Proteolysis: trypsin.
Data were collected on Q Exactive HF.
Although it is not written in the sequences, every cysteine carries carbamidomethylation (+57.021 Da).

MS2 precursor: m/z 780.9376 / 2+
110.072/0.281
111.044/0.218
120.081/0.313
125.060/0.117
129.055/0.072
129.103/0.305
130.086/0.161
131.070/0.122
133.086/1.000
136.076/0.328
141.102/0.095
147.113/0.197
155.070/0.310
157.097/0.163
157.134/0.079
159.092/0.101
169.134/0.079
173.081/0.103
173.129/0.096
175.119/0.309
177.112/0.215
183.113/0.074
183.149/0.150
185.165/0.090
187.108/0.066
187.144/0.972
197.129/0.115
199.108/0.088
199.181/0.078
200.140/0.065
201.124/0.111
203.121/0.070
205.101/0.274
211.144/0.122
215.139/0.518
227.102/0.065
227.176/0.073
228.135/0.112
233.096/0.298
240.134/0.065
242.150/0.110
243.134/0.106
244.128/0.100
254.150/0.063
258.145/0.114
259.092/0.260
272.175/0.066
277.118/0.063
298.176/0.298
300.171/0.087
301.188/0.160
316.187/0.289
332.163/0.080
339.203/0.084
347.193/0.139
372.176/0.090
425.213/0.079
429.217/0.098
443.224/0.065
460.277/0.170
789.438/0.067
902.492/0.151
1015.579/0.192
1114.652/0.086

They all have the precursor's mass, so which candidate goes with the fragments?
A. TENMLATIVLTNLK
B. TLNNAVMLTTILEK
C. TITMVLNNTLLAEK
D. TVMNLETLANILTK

C fits best.

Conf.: 99%
Peak assignments: 129.103 is y1-H2O; 130.086 is y1-NH3; 147.113 is y1; 187.144 is a2; 197.129 is b2-H2O; 215.139 is b2; 258.145 is y2-H2O; 298.176 is b3-H2O; 316.187 is b3; 332.163 is int. TMV; 347.193 is y3; 429.217 is b4-H2O; 443.224 is int. LNNT; 460.277 is y4; 902.492 is y8; 1015.579 is y9; 1114.652 is y10